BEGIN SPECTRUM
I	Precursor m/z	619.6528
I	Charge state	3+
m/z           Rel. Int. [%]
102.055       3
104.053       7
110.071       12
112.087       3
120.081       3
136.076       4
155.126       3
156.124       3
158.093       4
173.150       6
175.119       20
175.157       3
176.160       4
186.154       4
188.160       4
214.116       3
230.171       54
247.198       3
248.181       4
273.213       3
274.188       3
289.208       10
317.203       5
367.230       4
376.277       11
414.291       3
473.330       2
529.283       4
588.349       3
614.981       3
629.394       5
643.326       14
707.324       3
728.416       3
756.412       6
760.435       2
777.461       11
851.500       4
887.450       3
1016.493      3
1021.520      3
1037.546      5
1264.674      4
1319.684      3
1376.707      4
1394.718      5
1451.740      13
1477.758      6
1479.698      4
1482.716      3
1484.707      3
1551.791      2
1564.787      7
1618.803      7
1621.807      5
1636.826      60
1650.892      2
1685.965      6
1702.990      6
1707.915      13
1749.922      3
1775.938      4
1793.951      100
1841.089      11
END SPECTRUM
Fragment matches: y1 at 175.119, y4 at 777.461, y6 at 1037.546, y8 at 1264.674, b1 at 317.203, b4 at 707.324, y1-NH3 at 158.093, y3-NH3 at 629.394, y4-NH3 at 760.435, b3-CH4SO at 529.283, b4-CH4SO at 643.326, b5-CH4SO at 756.412, b6-CH4SO at 887.450, b7-CH4SO at 1016.493, a1 at 289.208, E immonium at 102.055, M immonium at 104.053, R-NH3 immonium at 112.087, cleaved tag at 230.171
Peptide call: [+229.1629]-SM[+15.9949]ENIMEMNK[+229.1629]R
Match confidence: highly likely
Formula: C70[13C]8H135N19[15N]2O24S3; Intensity explained: 31%; Cleavages seen: 6 of 10; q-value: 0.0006; Taxon: Homo sapiens; Order taken from the database: M2-E3, M6-E7, M8-K10

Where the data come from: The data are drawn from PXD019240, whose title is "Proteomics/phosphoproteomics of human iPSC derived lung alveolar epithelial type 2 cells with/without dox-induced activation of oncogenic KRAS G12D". The sample was obtained from Homo sapiens. Cleavage enzyme: trypsin. The data come from Q Exactive HF-X. Peaks come from MaxQuant's processed lists, in which most multiply charged fragments are given as 1+.